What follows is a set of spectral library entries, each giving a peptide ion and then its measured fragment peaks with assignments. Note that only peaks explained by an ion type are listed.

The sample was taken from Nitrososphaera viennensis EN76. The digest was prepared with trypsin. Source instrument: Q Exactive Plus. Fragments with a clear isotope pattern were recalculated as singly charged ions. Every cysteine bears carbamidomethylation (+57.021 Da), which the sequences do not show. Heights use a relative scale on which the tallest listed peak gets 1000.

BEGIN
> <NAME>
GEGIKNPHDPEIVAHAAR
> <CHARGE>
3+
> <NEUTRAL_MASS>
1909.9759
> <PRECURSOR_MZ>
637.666
#mass/charge  Abund  Ion
159.077  117  a_2
175.119  125  y_1
187.071  157  b_2
199.109  25  PE-CO internal
227.103  113  PE internal
235.119  63  PH internal
244.093  151  b_3
253.095  91  HD internal
317.194  30  y_3
340.187  42  PEI internal
342.131  29  DPE internal
350.148  58  PHD internal
454.253  110  y_4
525.288  271  y_5
587.779  45  b_11 2+
599.312  69  b_6
624.356  331  y_6
737.441  153  y_7
866.493  48  y_8
948.459  476  b_9
963.535  1000  y_9
1078.569  75  y_10
END
Match confidence: 99%

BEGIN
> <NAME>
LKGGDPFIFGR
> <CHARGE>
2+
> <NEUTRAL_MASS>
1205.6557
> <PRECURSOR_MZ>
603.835
#mass/charge  Abund  Ion
84.081  285  imm K-NH3
86.097  288  imm L/I
101.108  21  imm K
120.081  49  imm F
175.120  34  y_1
225.160  24  b_2-NH3
242.186  191  b_2
358.170  118  KGGD internal
379.209  83  y_3
471.256  113  b_5
736.413  1000  y_6
965.482  988  y_9
1093.580  181  y_10
END
Match confidence: 99%

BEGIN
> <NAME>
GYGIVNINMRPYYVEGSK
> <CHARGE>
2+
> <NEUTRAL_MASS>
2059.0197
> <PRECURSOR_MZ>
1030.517
#mass/charge  Abund  Ion
147.113  42  y_1
171.112  22  GI internal
193.096  39  a_2
234.144  32  y_2
278.114  241  b_3
291.167  239  y_3
363.202  108  a_4
391.199  105  b_4
402.196  19  y_4-H2O
420.210  147  y_4
462.269  35  a_5
490.259  21  b_5
519.276  57  y_5
942.458  26  y_8
1343.643  169  y_11
1669.830  114  y_14
1769.869  43  b_15
2060.021  1000  precursor
END
Match confidence: 99%

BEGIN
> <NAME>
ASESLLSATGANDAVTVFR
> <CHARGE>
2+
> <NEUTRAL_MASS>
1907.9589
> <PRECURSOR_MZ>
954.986
#mass/charge  Abund  Ion
159.077  58  b_2
175.119  61  y_1
199.072  45  SE-H2O internal
201.123  64  SL internal
217.082  60  SE internal
254.150  56  LSA-H2O internal
270.108  46  b_3-H2O
272.160  18  LSA internal
286.104  63  SES-H2O internal
288.118  21  b_3
304.114  41  SES internal
312.156  18  ESL-H2O internal
314.208  50  SLL internal
322.187  148  y_2
330.166  22  ESL internal
357.140  117  b_4-H2O
375.151  111  b_4
417.201  17  SESL internal
421.254  43  y_3
460.239  90  a_5
470.225  188  b_5-H2O
488.236  102  b_5
522.302  168  y_4
573.325  20  a_6
583.312  73  b_6-H2O
601.319  59  b_6
621.374  22  y_5
670.346  22  b_7-H2O
692.410  150  y_6
807.431  42  y_7
921.477  170  y_8
992.515  110  y_9
1049.538  527  y_10
1150.586  638  y_11
1203.622  19  y_12-H2O
1221.621  445  y_12
1290.646  123  y_13-H2O
1308.654  1000  y_13
1403.731  38  y_14-H2O
1404.714  13  y_14-NH3
1421.738  298  y_14
END
Match confidence: 99%

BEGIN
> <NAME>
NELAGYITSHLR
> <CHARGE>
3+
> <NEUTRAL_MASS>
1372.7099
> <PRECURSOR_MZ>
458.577
#mass/charge  Abund  Ion
102.055  165  imm E
110.072  98  imm H
136.076  776  imm Y
175.119  230  y_1
185.129  102  LA internal
215.139  103  IT internal
216.099  724  a_2
226.083  99  b_2-H2O
244.093  436  b_2
473.759  107  y_8 2+
512.294  428  y_4
613.342  1000  y_5
726.424  453  y_6
END
Match confidence: 99%